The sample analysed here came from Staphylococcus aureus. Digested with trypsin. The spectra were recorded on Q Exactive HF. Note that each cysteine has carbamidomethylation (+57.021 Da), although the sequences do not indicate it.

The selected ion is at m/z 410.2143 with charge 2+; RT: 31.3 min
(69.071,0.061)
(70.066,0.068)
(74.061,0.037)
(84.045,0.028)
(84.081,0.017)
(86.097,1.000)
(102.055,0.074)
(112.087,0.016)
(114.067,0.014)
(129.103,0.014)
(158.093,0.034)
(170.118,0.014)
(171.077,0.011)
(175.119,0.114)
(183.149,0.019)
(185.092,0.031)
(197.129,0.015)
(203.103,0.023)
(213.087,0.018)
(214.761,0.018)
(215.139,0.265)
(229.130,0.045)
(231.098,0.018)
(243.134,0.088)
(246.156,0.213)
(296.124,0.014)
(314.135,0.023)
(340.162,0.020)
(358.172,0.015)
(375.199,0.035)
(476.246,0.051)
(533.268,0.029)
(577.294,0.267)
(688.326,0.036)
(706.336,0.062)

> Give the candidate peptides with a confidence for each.
- IETTEAR 99%

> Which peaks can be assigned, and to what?
y1 175.12
y2 246.16
y3 375.20
y4 476.25
y5 577.29
y6 706.34
b2 243.13
y1-NH3 158.09
y2-NH3 229.13
y3-NH3 358.17
y6-H2O 688.33
a2 215.14
internal TT-H2O 185.09
internal TT 203.10
internal ET-H2O 213.09
internal ET 231.10
immonium T 74.06
immonium E-H2O 84.05
immonium L/I 86.10
immonium E 102.06
immonium R-NH3 112.09

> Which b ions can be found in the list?
b2.

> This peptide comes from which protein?
Large ribosomal subunit protein bL17 (rplQ, Q99S46), residues 30 to 36.

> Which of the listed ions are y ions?
y1, y2, y3, y4, y5 and y6.